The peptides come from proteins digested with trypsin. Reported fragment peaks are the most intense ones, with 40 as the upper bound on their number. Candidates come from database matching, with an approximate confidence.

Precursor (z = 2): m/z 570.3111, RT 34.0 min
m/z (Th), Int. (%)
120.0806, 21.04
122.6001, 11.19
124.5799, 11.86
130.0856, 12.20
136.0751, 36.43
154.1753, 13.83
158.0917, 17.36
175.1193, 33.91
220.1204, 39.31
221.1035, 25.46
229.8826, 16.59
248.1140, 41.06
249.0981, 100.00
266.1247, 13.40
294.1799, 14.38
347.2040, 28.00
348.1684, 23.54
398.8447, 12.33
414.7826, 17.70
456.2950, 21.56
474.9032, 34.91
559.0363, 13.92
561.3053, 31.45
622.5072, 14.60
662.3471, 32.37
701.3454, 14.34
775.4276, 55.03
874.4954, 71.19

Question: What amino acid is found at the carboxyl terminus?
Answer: It is arginine (R).

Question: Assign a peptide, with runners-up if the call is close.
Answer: QHVLSLDTAR
Confidence in the match: 99%

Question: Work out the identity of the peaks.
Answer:
- y1-NH3, 158.0917
- y1, 175.1193
- b2-H2O, 248.1140
- b2-NH3, 249.0981
- b2, 266.1247
- y3, 347.2040
- b3-NH3, 348.1684
- prec-H2O^2+, 561.3053
- y6, 662.3471
- y7, 775.4276
- y8, 874.4954

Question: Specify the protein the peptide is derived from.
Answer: Dynein-1, subspecies f (PTSG_10214, F2UQM7, Salpingoeca rosetta), residues 904 to 913.

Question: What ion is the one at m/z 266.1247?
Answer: Identity of m/z 266.1247: b2 - the first 2 residues (QH), charge 1+.